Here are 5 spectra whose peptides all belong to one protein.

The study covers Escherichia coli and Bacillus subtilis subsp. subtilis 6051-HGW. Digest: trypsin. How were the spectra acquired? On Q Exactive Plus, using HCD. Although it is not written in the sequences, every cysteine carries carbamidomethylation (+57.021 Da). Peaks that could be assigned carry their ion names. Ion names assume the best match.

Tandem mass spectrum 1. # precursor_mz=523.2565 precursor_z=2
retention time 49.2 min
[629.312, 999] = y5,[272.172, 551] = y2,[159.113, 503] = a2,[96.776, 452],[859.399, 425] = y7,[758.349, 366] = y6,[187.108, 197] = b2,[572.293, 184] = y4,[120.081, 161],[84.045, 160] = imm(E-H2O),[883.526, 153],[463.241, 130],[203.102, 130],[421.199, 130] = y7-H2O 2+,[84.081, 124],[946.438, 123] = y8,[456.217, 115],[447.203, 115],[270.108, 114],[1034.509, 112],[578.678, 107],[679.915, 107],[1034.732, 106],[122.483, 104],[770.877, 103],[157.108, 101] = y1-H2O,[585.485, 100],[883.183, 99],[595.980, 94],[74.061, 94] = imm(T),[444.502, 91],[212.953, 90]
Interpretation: VSTEGNWPR, probability 99%

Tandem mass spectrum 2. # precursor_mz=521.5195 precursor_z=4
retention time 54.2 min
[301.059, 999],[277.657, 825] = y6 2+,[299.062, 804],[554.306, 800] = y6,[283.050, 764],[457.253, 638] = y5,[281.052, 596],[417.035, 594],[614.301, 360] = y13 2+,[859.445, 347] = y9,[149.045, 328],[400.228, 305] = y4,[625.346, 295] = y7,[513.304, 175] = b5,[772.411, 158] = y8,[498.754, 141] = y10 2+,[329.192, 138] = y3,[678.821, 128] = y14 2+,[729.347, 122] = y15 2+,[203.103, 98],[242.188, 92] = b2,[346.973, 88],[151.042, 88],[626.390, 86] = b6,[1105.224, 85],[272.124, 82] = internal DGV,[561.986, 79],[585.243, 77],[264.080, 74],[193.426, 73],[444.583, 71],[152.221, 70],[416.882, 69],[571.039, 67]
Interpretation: LKDGVLTESGSHSFAPGAGPR, probability 99%

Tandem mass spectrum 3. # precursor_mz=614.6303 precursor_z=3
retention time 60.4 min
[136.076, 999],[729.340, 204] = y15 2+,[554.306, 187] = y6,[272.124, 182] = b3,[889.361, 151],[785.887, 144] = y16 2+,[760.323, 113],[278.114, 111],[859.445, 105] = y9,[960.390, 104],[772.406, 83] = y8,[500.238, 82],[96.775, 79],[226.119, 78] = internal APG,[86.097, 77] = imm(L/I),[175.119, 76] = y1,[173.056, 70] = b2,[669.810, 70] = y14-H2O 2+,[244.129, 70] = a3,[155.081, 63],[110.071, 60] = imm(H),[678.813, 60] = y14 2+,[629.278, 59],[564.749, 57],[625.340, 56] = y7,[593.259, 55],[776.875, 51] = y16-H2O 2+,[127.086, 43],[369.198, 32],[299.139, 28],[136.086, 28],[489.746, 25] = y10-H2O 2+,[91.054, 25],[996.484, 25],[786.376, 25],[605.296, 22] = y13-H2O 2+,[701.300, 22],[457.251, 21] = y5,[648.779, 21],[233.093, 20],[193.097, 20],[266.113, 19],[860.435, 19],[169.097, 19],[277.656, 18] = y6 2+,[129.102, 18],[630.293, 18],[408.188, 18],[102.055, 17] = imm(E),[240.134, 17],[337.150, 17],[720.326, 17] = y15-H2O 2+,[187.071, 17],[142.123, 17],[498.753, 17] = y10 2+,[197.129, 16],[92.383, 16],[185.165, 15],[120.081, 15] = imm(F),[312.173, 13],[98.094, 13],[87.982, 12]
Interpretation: DGVLTESGSHSFAPGAGPR, probability 99%
Probable co-eluting peptide: GGYYSEGPAAEMEMGHR [z=3] - b3 278.114; y3 369.198; y4 500.238; y5 629.278; y6 760.323; y7 889.361

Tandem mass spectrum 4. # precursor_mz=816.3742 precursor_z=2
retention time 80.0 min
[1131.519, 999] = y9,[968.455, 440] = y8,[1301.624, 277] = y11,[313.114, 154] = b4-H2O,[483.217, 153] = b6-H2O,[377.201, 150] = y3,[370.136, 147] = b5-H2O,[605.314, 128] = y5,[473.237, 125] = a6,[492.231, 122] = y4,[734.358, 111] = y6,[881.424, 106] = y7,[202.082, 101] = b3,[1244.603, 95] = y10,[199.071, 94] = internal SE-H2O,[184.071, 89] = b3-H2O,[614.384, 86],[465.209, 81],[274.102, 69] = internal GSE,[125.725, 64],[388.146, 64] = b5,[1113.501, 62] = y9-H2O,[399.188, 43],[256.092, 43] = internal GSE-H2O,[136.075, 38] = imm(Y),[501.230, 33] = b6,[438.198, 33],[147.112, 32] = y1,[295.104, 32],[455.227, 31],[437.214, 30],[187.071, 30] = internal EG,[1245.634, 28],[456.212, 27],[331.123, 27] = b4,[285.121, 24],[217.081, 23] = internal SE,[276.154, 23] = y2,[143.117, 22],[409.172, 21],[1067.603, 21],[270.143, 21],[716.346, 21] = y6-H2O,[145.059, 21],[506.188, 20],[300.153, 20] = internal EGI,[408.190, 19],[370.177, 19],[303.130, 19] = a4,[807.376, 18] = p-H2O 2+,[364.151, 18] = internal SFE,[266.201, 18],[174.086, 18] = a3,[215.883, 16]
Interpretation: GGSEGIYSFELDTEK, probability 99%

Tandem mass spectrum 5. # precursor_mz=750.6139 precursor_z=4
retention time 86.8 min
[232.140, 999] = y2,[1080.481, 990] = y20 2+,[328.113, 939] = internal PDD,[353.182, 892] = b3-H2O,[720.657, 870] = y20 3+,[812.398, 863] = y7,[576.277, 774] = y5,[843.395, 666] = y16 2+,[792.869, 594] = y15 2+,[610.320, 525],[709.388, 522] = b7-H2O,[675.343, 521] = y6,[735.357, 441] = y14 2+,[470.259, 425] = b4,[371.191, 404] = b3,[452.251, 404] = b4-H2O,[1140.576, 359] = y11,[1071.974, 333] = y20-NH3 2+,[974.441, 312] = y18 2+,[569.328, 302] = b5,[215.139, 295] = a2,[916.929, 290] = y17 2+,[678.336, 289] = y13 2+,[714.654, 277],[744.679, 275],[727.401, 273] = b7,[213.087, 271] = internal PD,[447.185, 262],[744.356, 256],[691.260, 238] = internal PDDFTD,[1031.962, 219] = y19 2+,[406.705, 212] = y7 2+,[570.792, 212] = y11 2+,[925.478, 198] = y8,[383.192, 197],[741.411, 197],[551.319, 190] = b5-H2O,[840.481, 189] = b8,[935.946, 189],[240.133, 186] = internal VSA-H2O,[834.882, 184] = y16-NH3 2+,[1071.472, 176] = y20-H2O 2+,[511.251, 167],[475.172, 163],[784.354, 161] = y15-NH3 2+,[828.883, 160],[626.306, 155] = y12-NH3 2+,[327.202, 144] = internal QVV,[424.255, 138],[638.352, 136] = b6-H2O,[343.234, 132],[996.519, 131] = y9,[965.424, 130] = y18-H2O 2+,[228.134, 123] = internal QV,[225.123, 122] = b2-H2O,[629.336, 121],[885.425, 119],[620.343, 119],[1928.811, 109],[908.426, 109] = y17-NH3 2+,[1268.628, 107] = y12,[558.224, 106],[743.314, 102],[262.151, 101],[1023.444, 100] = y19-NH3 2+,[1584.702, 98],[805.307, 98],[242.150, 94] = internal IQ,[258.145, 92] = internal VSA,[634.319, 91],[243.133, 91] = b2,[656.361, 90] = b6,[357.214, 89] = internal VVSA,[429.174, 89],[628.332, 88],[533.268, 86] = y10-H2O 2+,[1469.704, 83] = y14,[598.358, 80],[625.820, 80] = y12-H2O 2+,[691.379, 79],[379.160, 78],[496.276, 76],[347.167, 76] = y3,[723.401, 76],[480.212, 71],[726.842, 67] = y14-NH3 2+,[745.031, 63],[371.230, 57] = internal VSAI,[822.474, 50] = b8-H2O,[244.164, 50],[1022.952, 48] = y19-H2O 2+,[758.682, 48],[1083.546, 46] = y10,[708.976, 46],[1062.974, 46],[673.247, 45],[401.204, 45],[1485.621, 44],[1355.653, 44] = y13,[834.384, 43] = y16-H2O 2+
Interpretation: EIQVVSAIPDDFTDNSQGSAIHVTQDGR, probability 99%

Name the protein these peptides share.
6-phosphogluconolactonase (pgl, O34499, Bacillus subtilis).

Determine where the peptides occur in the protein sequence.
GGSEGIYSFELDTEK (14-28), LKDGVLTESGSHSFAPGAGPR (175-195), DGVLTESGSHSFAPGAGPR (177-195), EIQVVSAIPDDFTDNSQGSAIHVTQDGR (230-257), VSTEGNWPR (287-295).

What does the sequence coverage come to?
73 out of 349 residues (21%).